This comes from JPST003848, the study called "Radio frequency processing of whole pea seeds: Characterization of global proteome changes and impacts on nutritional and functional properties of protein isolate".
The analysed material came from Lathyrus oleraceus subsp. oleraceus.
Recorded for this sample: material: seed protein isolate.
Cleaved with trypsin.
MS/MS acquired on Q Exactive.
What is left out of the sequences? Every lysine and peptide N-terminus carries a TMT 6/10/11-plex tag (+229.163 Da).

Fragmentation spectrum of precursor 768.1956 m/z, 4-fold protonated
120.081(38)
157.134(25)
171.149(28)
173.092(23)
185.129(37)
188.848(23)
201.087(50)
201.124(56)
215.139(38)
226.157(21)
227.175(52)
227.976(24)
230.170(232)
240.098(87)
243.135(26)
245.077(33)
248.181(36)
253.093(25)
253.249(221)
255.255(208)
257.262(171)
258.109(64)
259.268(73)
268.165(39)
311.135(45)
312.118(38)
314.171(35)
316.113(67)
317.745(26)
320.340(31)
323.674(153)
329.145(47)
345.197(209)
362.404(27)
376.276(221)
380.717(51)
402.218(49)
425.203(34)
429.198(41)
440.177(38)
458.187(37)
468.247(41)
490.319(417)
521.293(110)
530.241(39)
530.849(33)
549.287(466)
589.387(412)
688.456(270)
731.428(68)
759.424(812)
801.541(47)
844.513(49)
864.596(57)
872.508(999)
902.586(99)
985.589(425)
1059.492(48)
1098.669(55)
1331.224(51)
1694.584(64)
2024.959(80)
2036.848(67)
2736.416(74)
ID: N[Deamidated]GFPILIIAEDIEQEALATLVVNK (confident)
Modifications: deamidation on N1; Calculated mass: 3068.7415 Da; Explained intensity: 75%; Backbone bonds with an ion: 13 of 23; Source protein: RuBisCO large subunit-binding protein subunit beta, chloroplastic (KIW84_060500, A0A9D4W1M3); Position in protein: 289-312; Species: Pisum sativum; Precursor neutral mass: 3068.753 Da; Order not shown by the fragments: P4-I5, A9-A18
Fragment ions:
120.081,imm(F)
157.134,int IA-CO
173.092,int AT
185.129,int IA
201.087,int AE
215.139,int TL
227.175,int IL
230.170,tag ion
240.098,int EQ-H2O
243.135,int IE
245.077,int ED
258.109,int EQ
311.135,int QEA-H2O
314.171,int IAE
316.113,int AED
329.145,int QEA
345.197,b1
376.276,y1
402.218,b2
429.198,int IAED
458.187,int EQEA
490.319,y2
521.293,a3
549.287,b3
589.387,y3
688.456,y4
731.428,a5
759.424,b5
801.541,y5
844.513,a6
872.508,b6
902.586,y6
985.589,b7
1098.669,b8